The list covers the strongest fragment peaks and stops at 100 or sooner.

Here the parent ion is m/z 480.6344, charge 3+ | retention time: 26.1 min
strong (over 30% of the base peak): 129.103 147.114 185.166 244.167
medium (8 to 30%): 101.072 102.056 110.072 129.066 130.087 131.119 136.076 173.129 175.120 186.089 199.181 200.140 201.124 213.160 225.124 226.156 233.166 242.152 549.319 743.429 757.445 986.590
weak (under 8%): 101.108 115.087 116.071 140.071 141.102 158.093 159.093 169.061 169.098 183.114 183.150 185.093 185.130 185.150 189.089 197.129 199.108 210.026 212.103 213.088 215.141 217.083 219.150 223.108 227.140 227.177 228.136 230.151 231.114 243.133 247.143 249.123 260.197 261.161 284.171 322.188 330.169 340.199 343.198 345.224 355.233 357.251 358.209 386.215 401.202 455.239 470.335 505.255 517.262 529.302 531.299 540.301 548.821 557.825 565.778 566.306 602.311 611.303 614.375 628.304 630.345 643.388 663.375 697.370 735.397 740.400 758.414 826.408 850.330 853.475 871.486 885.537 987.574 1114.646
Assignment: VLIQTKATDILPK, probability 0.99
PTMs: none
Chemical formula: C66H118N16O19
Calculated mass: 1438.8759 Da
Precursor error: +3.8 ppm
Intensity explained: 51%
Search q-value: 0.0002
Protein: Heat shock protein 75 kDa, mitochondrial (TRAP1, Q12931)
Location: 370-382
Protein's organism: Homo sapiens
Order taken from the database: V1-L2, A7-D9
Peak assignments: 244.167 = y2 | 129.103 = y1-H2O | 185.166 = a2 | 147.114 = y1 | 226.156 = y2-H2O | 101.072 = Imm-Q | 213.160 = b2 | 130.087 = y1-NH3 | 757.445 = y7 | 986.590 = y9 | 549.319 = y10-NH3²⁺ | 548.821 = y10-H2O²⁺ | 614.375 = y11²⁺ | 357.251 = y3 | 343.198 = int(IQT) | 470.335 = y4 | 401.202 = int(ATDI) | 340.199 = int(QTK-H2O) | 101.108 = Imm-K | 355.233 = int(LIQ) | 227.140 = y2-NH3 | 557.825 = y10²⁺ | 330.169 = int(TDI) | 885.537 = y8 | 1114.646 = y10 | 358.209 = int(QTK)

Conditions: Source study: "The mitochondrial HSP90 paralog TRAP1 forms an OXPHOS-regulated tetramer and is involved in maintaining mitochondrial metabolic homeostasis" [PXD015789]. Sampled organism(s): Homo sapiens. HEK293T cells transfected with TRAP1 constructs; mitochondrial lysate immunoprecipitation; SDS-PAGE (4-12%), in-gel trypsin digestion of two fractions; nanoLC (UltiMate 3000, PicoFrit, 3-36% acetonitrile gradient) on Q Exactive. Experimental condition: strain: HEK293T; material: mitochondrial lysate pull-down; treatment: bait: TRAP1 wild type. For digestion, trypsin was used. MS instrument: Q Exactive | fragmentation: HCD.